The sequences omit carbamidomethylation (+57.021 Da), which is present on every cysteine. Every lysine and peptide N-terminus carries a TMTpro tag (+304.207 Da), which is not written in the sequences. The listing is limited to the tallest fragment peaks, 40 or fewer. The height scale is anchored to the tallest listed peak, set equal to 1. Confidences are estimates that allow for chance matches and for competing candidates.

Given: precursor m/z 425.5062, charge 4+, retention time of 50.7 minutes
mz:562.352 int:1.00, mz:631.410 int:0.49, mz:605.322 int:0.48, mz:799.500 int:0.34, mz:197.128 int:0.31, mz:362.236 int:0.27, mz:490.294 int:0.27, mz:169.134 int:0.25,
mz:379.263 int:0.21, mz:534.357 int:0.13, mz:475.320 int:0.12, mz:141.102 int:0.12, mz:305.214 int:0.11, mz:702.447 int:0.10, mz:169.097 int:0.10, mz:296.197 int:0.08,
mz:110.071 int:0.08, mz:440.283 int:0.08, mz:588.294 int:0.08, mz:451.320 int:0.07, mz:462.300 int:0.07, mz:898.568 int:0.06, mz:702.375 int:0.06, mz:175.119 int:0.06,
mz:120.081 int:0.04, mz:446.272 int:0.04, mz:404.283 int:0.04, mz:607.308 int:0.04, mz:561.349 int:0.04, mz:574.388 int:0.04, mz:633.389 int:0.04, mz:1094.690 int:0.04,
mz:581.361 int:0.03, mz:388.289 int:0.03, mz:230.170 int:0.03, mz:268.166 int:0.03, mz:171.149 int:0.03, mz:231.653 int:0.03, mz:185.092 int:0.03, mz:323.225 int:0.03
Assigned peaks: y1 +K = 451.320; y2 +T[Dehydrated] = 534.357; y3 +P = 631.410; y4 +A = 702.447; y5 +P = 799.500; y6 +V = 898.568; y8 +PV = 1094.690; b1 +G = 362.236; b2 +Q = 490.294; b3 +D = 605.322; b4 +P = 702.375; b3-17 = 588.294; a2 = 462.300; PA-28 internal = 141.102; PA internal = 169.097; PV-28 internal = 169.134; PV internal = 197.128; VPA internal = 268.166; PVV internal = 296.197; tag ion = 305.214
Best match: GQDPVVPAPT[Dehydrated]K [90%]
PTMs: dehydration on T10
Molecular formula: C65[13C]14H129N15[15N]4O21
Mass error: -0.3 ppm
Share of listed intensity explained: 63%
Cleavages seen: 10 of 10
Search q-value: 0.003
Source protein: Microtubule-associated protein 6 (Map6, Q63560)
Location: 898-908
Precursor neutral mass: 1697.996 Da

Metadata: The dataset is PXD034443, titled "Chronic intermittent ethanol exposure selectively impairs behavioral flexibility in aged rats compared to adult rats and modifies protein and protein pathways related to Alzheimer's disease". Sampled organism(s): Rattus norvegicus. The sample: material: hippocampus; time: aged (70 weeks old at start); tmt mix: ethanol gavage and water gavage rats; fraction: 1. Digestion was done with trypsin. Instrument = Q Exactive HF.